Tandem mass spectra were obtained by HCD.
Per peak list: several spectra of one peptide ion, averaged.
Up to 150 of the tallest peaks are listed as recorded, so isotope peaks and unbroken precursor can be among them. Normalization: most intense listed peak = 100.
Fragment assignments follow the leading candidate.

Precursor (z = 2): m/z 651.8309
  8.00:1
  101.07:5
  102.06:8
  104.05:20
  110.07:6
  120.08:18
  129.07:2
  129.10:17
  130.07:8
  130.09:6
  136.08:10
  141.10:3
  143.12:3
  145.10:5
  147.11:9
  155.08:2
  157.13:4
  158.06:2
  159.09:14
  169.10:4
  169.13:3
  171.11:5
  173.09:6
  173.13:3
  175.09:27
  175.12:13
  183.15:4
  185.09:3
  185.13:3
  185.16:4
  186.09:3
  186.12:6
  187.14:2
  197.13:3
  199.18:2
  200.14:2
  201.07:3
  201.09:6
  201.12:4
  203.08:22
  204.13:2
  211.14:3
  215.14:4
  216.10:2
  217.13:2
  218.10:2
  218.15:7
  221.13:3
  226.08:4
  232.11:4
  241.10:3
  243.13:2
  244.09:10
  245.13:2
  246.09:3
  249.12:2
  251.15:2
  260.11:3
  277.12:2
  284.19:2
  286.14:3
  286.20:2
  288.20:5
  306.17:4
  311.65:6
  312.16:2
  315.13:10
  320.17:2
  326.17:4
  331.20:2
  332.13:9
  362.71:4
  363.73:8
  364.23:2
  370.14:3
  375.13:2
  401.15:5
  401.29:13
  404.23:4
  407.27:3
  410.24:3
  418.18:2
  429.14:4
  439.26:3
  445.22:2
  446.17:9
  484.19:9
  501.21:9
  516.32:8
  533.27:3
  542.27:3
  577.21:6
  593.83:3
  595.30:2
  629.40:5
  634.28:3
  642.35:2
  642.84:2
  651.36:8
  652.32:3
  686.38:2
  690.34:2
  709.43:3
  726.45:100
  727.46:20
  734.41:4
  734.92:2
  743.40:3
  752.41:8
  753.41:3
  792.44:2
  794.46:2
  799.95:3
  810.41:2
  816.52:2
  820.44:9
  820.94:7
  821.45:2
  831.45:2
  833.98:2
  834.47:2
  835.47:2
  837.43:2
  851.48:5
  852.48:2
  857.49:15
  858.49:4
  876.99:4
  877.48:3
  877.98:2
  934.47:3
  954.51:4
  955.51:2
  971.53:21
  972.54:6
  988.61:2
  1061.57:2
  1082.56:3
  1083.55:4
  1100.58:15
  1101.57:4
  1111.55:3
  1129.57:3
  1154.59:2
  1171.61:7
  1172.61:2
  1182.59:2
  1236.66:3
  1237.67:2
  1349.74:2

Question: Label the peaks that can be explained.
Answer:
- y1+, 175.12
- y2+, 288.20
- y3+, 401.29
- y4+, 516.32
- y5+, 629.40
- y6+, 726.45
- y6++, 363.73
- y7+, 857.49
- y8+, 971.53
- y9+, 1100.58
- y10+, 1171.61
- b2+, 203.08
- b3+, 332.13
- b4+, 446.17
- b5+, 577.21
- y6-NH3+, 709.43
- y8-NH3+, 954.51
- y9-H2O+, 1082.56
- y9-NH3+, 1083.55
- y9-NH3++, 542.27
- y10-NH3+, 1154.59
- b4-NH3+, 429.14
- a2+, 175.09
- a4+, 418.18
- internal AE-CO, 173.09
- internal PI-CO, 183.15
- internal AE, 201.09
- internal PI, 211.14
- internal EN-CO, 216.10
- internal NM-CO, 218.10
- internal EN-H2O, 226.08
- internal EN, 244.09
- internal NM, 246.09
- internal AEN, 315.13
- internal PID, 326.17
- internal ENM, 375.13
- internal PIDI, 439.26
- immonium E, 102.06
- immonium M, 104.05
- y6++ 13C, 364.23
- y6+ 13C, 727.46
- y7+ 13C, 858.49
- y8-NH3+ 13C, 955.51
- y8+ 13C, 972.54
- y9+ 13C, 1101.57
- y10+ 13C, 1172.61

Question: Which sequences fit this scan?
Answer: MAENMPIDILR, probability 99%

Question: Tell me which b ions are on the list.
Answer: b2, b3, b4 and b5.

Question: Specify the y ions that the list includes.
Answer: y1, y2, y3, y4, y5, y6, y7, y8, y9 and y10.

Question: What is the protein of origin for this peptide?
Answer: ATP phosphoribosyltransferase (hisG, P60757), residues 42 to 52.

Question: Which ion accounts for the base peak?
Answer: The peak at m/z 726.45 is the ion y6+, which here means the last 6 residues (PIDILR), charge 1+.